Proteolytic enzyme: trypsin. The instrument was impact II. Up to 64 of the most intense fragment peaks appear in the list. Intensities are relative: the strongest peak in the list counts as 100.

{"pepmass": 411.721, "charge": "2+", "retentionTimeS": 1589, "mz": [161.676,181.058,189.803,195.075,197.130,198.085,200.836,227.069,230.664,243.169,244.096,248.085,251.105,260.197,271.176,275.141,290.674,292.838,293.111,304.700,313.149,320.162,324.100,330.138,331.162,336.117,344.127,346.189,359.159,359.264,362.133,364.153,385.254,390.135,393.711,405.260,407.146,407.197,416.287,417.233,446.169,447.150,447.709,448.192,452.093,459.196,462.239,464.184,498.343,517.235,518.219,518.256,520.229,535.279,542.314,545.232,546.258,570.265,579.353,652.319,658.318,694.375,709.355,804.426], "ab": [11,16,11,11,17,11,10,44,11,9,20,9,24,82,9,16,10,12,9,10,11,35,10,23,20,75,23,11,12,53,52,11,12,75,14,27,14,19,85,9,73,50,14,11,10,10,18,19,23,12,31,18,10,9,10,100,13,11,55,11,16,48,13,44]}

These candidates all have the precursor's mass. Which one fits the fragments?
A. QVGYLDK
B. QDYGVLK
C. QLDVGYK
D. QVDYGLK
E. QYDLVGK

Selected: B, QDYGVLK. b and y ions matched: 1 for A, 7 for B, 1 for C, 2 for D and 2 for E.

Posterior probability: 98%
Annotated peaks: 227.07: b2-NH3, 243.17: y2-NH3, 244.10: b2, 260.20: y2, 320.16: internal YGV, 336.12: internal DYG, 359.26: y3, 390.14: b3-NH3, 416.29: y4, 446.17: b4-H2O, 447.15: b4-NH3, 464.18: b4, 545.23: b5-H2O, 579.35: y5, 658.32: b6-H2O, 694.38: y6